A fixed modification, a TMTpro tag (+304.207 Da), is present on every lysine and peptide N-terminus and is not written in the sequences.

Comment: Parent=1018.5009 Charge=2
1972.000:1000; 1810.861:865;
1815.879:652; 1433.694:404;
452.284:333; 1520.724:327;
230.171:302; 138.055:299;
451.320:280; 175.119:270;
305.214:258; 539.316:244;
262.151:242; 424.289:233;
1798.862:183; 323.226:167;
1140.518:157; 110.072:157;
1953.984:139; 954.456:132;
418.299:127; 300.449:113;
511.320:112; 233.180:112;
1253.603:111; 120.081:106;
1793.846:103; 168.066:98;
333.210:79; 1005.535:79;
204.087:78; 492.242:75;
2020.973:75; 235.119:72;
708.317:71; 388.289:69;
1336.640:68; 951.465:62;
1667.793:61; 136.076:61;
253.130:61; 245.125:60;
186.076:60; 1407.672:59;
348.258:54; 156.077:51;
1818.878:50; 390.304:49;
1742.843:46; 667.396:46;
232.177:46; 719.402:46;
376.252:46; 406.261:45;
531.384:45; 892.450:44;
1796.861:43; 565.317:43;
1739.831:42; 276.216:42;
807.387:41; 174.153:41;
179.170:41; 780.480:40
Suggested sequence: FSPM(+15.99)LGEFVSETESR
Match probability: 90%
Also possible: FSP(+15.99)MLGEFVSETESR (confidence 5%)
The site of the modification is ambiguous.
Mods: oxidation on M4; Chemical formula: C83[13C]7H139N19[15N]2O30S; Precursor mass error: -1.0 ppm; Matched intensity: 35%; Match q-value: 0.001; Precursor neutral mass: 2034.987 Da; Order not fixed by the main ion series: P3-M4, G6-E7, S10-E11, T12-E13
Matched peaks, assuming the first:
mz,ion
175.119,y1
262.151,y2
492.242,y4
708.317,y6
807.387,y7
954.456,y8
1140.518,y10
1253.603,y11
452.284,b1
539.316,b2
245.125,y2-17
1336.640,y12-64
1433.694,y13-64
1520.724,y14-64
719.402,b4-64
424.289,a1
511.320,a2
120.081,imm. F
305.214,intact tag

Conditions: Species: Homo sapiens. Protein cleavage by trypsin. Instrument | Q Exactive HF-X. These are deconvoluted peaks, so an ion of higher charge, the precursor included, can appear at its 1+ m/z.